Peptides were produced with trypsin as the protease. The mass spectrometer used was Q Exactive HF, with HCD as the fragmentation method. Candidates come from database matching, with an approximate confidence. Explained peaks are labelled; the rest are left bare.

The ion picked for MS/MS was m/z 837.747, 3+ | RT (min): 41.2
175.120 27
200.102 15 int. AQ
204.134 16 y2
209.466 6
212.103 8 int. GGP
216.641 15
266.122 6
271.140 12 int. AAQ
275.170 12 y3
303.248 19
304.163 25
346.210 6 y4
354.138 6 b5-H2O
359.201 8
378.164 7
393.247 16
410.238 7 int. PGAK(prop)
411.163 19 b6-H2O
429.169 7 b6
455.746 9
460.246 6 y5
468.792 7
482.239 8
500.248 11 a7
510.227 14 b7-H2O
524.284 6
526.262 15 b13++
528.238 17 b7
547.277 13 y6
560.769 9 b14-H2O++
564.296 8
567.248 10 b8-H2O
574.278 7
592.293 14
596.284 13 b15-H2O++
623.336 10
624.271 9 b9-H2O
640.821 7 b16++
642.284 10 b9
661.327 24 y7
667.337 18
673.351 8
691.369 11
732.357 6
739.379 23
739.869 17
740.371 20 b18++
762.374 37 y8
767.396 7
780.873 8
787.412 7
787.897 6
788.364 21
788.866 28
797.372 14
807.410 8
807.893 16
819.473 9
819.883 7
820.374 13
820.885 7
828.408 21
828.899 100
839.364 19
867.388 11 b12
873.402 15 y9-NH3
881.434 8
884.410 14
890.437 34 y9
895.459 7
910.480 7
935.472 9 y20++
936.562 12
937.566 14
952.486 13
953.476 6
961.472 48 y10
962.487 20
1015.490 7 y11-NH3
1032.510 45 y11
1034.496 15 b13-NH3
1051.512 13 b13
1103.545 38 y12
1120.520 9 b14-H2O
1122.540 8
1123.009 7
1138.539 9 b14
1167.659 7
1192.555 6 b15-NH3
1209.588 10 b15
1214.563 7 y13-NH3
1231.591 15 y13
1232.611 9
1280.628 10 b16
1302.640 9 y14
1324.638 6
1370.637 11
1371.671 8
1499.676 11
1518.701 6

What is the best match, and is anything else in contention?
1. EAGGGGVGGPGAK(prop)SAAQAAAQTNSNAAGK, 90%

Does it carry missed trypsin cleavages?
Missed cleavages: none.

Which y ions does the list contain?
y2, y3, y4, y5, y6, y7, y8, y9, y10, y11, y12, y13, y14 and y20.

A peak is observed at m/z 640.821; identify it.
The ion b16++ accounts for m/z 640.821: the first 16 residues (EAGGGGVGGPGAKSAA), charge 2+.